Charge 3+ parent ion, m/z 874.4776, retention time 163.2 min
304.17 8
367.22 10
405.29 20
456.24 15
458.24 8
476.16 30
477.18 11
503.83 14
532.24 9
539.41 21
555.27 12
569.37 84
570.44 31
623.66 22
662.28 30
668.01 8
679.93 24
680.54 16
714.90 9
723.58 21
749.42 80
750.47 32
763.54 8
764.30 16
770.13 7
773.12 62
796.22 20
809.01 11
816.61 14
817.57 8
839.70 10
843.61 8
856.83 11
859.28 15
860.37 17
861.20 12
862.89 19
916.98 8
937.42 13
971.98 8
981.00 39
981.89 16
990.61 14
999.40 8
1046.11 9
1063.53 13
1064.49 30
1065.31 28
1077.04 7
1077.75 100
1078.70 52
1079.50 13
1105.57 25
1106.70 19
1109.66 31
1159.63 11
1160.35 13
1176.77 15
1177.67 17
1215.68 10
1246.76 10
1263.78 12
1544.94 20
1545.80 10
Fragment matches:
304.17	y(2)
405.29	y(3)
476.16	y(4)
662.28	y(5)
749.42	y(6)
990.61	y(8)
1105.57	y(9)
1263.78	y(11)
1544.94	y(14)
773.12	y(14)++
569.37	b(3)
723.58	b(5)
1077.75	b(9)
623.66	b(11)++
816.61	b(15)++
937.42	b(17)++
981.00	b(18)++
458.24	y(4)-H2O
679.93	b(12)++ or y(12)-H2O++
1159.63	y(10)-NH3 or b(21)++
477.18	y(4) isotope
570.44	b(3) isotope
750.47	y(6) isotope
1078.70	b(9) isotope
1106.70	y(9) isotope
1545.80	y(14) isotope
ID: (+229.16)-LLLPGPDAAPALSADIQSWATER, confident
Molecular formula: C115[13C]4H190N29[15N]O36; Mass error: +1.8 ppm; Share of listed intensity explained: 61%; Cleavages seen: 12 of 22; Source protein: CBL-interacting serine/threonine-protein kinase 15 (PAPYR_2777, A0ABQ8UP48); Measured neutral mass: 2620.411 Da

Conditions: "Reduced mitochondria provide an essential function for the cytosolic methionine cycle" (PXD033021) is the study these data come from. Sample species: Paratrimastix pyriformis. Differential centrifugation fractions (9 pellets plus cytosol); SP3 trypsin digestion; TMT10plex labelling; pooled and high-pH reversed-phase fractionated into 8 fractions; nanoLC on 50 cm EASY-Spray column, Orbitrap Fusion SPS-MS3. Sample conditions: material: cells; tmt channels: differential centrifugation subcellular fractions (LOPIT). The sample was digested using trypsin. Instrument = Orbitrap Fusion; fragmentation = CID. The fragment scans are low resolution (about ±0.5 m/z).